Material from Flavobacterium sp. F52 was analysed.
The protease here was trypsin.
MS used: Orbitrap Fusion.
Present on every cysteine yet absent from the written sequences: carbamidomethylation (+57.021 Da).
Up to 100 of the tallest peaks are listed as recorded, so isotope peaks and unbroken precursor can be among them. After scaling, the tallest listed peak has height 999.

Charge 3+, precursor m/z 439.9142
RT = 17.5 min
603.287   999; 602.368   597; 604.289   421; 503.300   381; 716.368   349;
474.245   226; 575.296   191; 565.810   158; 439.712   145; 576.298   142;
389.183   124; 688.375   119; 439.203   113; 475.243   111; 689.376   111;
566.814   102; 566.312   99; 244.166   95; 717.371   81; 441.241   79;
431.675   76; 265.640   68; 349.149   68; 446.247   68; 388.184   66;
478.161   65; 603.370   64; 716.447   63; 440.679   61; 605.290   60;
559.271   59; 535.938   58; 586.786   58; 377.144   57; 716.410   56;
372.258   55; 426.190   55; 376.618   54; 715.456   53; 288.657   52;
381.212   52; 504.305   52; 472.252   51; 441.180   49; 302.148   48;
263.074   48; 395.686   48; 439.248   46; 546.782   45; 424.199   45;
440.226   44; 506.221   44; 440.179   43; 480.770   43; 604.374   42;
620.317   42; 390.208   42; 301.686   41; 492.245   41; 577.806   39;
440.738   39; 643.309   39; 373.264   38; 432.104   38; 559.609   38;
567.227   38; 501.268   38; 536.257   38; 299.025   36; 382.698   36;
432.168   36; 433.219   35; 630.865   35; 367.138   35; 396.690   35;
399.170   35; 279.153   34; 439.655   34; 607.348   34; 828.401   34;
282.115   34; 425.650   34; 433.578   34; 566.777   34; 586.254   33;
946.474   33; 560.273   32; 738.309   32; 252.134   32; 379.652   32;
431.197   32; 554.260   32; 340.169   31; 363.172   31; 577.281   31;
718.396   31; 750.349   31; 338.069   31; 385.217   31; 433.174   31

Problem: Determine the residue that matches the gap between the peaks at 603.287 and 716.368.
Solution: The gap is 113.081, which matches leucine or isoleucine (L/I), residue mass 113.084.

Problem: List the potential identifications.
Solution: GRPYEIVMKPK (prob. 0.99)

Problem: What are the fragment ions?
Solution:
603.287  b5
602.368  y5
604.289  b5 iso1
503.300  y4
716.368  b6
474.245  b4
575.296  a5
576.298  a5 iso1
688.375  a6
475.243  b4 iso1
244.166  y2
717.371  b6 iso1
446.247  a4
603.370  y5 iso1
605.290  b5 iso2
372.258  y3
715.456  y6
504.305  y4 iso1
302.148  b5^2
604.374  y5 iso2
301.686  y5^2
577.806  b10-17^2
630.865  y10^2
586.254  b5-17
946.474  b8

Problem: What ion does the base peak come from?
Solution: m/z 603.287 = b5; the first 5 residues (GRPYE), charge 1+.